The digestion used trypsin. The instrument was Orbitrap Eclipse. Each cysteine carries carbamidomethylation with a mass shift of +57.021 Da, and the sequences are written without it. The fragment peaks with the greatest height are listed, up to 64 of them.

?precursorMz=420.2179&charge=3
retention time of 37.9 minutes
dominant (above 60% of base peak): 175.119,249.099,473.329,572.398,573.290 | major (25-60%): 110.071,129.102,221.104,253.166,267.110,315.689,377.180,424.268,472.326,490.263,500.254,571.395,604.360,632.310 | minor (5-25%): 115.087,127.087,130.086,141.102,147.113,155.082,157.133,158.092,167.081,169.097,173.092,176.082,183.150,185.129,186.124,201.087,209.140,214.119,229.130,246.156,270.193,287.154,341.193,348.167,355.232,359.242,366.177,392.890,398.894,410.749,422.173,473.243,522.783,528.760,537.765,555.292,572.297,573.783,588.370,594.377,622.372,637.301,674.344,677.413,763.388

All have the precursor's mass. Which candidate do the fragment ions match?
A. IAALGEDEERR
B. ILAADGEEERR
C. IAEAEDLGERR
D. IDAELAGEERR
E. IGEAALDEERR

IAEAEDLGERR (C). Match counts for b and y ions: 4 for A, 2 for B, 6 for C, 2 for D and 2 for E.

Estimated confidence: very high
Peak labels: a2 at 157.13, y1-NH3 at 158.09, y1 at 175.12, b2 at 185.13, y5^2 at 315.69, y8^2 at 473.24, y4-NH3 at 500.25, y9-H2O^2 at 528.76, y9^2 at 537.77, y10^2 at 573.29
Apparently also in the isolation window: EHVLLAR (2+), giving y2 at 246.16, b2 at 267.11, y3 at 359.24, b3 at 366.18, y4 at 472.33, y5 at 571.40